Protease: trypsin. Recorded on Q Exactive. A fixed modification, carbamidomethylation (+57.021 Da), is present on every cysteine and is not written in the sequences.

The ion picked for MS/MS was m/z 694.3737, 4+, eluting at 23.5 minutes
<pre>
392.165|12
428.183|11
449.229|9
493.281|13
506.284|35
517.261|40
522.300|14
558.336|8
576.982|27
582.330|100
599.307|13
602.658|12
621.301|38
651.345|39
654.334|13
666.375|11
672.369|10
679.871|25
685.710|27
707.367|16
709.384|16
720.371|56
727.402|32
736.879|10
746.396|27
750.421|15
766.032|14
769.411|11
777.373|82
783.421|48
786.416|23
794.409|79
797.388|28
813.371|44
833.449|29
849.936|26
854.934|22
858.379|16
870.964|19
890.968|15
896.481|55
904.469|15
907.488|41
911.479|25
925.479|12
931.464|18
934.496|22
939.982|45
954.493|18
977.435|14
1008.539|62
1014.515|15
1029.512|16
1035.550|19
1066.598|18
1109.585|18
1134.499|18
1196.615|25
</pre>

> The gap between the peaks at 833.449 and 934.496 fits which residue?
A residue mass of 101.048, that of threonine (T), matches the observed gap of 101.047.

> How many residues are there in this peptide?
Number of residues: 25.

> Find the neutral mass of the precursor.
That works out to 2773.466 Da: (m/z − 1.00728) × 4.

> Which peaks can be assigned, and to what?
582.33 = y10 2+; 720.37 = y6; 896.48 = b8; 783.42 = b7; 939.98 = y17 2+; 621.30 = y5; 506.28 = y4; 833.45 = y7; 685.71 = b19 3+; 786.42 = y14 2+; 854.93 = y15 2+; 934.50 = y8; 1035.55 = y9; 1066.60 = b10; 931.46 = y17-NH3 2+; 709.38 = b13 2+; 769.41 = b14-NH3 2+; 736.88 = y13 2+

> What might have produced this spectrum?
DNVRNIAIVAHVDHGKTTLVDSMLR
Confidence: 99%

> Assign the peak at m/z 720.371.
What appears at m/z 720.371 is y6, namely the last 6 residues (VDSMLR), charge 1+.